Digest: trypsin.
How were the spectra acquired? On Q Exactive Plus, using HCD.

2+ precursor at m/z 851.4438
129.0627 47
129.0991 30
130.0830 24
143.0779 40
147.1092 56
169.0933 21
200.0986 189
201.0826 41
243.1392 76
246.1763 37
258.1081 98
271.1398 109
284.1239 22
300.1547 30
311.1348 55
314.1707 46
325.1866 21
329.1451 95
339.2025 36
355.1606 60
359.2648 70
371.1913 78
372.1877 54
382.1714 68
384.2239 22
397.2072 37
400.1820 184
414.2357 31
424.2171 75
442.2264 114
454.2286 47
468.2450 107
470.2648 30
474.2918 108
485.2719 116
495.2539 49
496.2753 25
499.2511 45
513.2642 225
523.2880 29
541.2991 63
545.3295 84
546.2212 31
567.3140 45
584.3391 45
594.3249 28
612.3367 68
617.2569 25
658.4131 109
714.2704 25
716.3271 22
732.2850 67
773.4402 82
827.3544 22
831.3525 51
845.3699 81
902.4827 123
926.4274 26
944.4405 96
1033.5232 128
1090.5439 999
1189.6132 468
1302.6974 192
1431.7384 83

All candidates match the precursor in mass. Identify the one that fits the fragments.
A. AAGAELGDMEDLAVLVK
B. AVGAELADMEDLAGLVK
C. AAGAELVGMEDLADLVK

Answer: C
Matched b and y ions stand at 8 for A, 5 for B and 15 for C.

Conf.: confident, 99%
Fragment matches: [(258.1081, "internal GAE"), (271.1398, "b4"), (300.1547, "internal DLA"), (314.1707, "internal AEL"), (329.1451, "internal AGAE"), (359.2648, "y3"), (371.1913, "internal GAEL"), (372.1877, "a5"), (382.1714, "b5-H2O"), (400.1820, "b5"), (474.2918, "y4"), (485.2719, "a6"), (495.2539, "b6-H2O"), (513.2642, "b6"), (545.3295, "y5"), (584.3391, "a7"), (594.3249, "b7-H2O"), (612.3367, "b7"), (658.4131, "y6"), (773.4402, "y7"), (902.4827, "y8"), (1033.5232, "y9"), (1090.5439, "y10"), (1189.6132, "y11"), (1302.6974, "y12"), (1431.7384, "y13")]